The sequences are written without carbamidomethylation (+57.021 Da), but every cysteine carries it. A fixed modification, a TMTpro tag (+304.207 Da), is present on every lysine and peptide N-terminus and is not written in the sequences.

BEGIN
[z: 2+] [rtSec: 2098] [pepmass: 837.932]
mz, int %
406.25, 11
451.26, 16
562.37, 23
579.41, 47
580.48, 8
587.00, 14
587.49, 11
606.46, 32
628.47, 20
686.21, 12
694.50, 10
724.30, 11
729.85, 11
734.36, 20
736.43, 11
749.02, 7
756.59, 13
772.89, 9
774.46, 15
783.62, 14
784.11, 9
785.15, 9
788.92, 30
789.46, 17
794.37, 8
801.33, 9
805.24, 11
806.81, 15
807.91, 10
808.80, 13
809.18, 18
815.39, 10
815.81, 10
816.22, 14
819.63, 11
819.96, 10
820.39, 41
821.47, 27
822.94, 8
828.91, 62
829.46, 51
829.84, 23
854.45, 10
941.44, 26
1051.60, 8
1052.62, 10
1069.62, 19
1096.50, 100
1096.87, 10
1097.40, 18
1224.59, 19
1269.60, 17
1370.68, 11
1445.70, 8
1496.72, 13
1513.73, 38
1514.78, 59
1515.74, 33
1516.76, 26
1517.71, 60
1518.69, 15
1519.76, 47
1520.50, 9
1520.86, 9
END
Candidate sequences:
1. TAEQSCDQK - 0.99
PTMs: only the fixed ones
Theoretical neutral mass: 1673.8540 Da
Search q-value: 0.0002
Protein match: E3 ubiquitin-protein ligase UHRF1 (UHRF1, Q96T88)
Location: 492-500
Observed mass: 1673.849 Da
Residues the ladder does not order: A2-E3
Explained peaks: 406.25 [b1], 451.26 [y1], 562.37 [y2-NH3], 579.41 [y2], 580.48 [y2 13C], 606.46 [b3], 694.50 [y3], 734.36 [b4], 828.91 [precursor-H2O++], 854.45 [y4], 941.44 [y5], 1069.62 [y6], 1096.50 [b7], 1224.59 [b8], 1269.60 [y8]

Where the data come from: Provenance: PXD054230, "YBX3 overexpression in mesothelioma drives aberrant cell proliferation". The sample was obtained from Homo sapiens. The sample: material: cultured cells; mixed conditions: mesothelioma patient-derived cell lines 7T, 8T, 13T and healthy primary control cells. Peptides were produced with trypsin as the protease. The peptide ions were fragmented by CID; the mass spectrometer was Orbitrap Fusion Lumos. Fragment tolerance: 0.5 m/z.